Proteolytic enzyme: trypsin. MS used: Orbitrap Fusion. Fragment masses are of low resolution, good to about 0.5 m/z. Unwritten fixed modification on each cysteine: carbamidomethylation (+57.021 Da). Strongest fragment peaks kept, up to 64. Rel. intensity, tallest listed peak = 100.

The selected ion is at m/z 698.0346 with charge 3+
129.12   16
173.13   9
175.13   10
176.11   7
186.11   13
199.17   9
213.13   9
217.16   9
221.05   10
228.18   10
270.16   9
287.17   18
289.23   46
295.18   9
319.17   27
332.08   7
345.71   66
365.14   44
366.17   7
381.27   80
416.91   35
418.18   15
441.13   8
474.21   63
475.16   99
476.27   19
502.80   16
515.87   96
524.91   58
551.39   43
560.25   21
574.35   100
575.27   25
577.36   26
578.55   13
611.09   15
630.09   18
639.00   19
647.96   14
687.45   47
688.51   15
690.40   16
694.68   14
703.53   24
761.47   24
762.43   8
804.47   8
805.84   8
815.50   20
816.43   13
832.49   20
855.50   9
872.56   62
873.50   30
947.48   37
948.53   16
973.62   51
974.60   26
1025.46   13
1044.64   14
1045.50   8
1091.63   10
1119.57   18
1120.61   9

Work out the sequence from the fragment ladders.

Given a precursor m/z of 698.0346 and a charge of 3+, the neutral mass equals 2091.082 Da.

Here is the y series, read from the C-terminus and starting from water plus a proton (19.018):
y1 175.13: +156.11 = R
y3 319.17: +144.04 = a gap, perhaps G + S
y4 418.18: +99.01 = V
y5 475.16: +56.98 = G
y6 574.35: +99.19 = V
y7 687.45: +113.10 = L/I
y8 815.50: +128.05 = K/Q
y9 872.56: +57.06 = G
y10 973.62: +101.06 = T
y11 1044.64: +71.02 = A
Difference between MH+ and the last y ion: 1047.45 = a stretch of undetermined residues

The b series goes from the N-terminus, and its starting value is a proton (1.007):
b2 228.18: +227.17 = a gap, perhaps A + R, or K/Q + V, or L/I + N
b3 365.14: +136.96 = H
b5 577.36: +212.22 = a gap, perhaps D + P, or L/I + V
b6 690.40: +113.04 = L/I
b7 761.47: +71.07 = A
b8 832.49: +71.02 = A
b9 947.48: +114.99 = D
b11 1119.57: +172.09 = a gap, perhaps A + T, or D + G

Across the two ladders, b 947.48 to the complement of y 1044.64: 100.98 = T

These singly charged ions give only part of the sequence: (227.17 Da)H(212.22 Da)LAADTATG(K/Q)LVGV(144.04 Da)R. I and L are not distinguished.

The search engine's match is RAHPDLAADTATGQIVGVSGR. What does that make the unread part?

- RA: calculated 227.138, observed 227.17
- PD: calculated 212.080, observed 212.22
- SG: calculated 144.053, observed 144.04
Its calculated mass is 2091.082 Da, and the precursor gives 2091.082.

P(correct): 0.99
Marked peaks:
- a1, 129.12
- y1, 175.13
- b2, 228.18
- b5²⁺, 289.23
- y3, 319.17
- b6²⁺, 345.71
- b3, 365.14
- b3 iso1, 366.17
- b7²⁺, 381.27
- b8²⁺, 416.91
- y4, 418.18
- b9²⁺, 474.21
- y5, 475.16
- y5 iso1, 476.27
- b10-H2O²⁺, 515.87
- b10²⁺, 524.91
- b11-H2O²⁺, 551.39
- b5-NH3 or b11²⁺, 560.25
- y6, 574.35
- y6 iso1, 575.27
- b5, 577.36
- b5 iso1, 578.55
- b12²⁺, 611.09
- y7, 687.45
- y7 iso1, 688.51
- b6, 690.40
- b14²⁺, 703.53
- b7, 761.47
- b7 iso1, 762.43
- a8, 804.47
- y8, 815.50
- y8 iso1, 816.43
- b8, 832.49
- y9-NH3 or y18-H2O²⁺, 855.50
- y9, 872.56
- y9 iso1, 873.50
- b9, 947.48
- b9 iso1, 948.53
- y10, 973.62
- y10 iso1, 974.60
- y11, 1044.64
- y11 iso1, 1045.50
- b11, 1119.57
- b11 iso1, 1120.61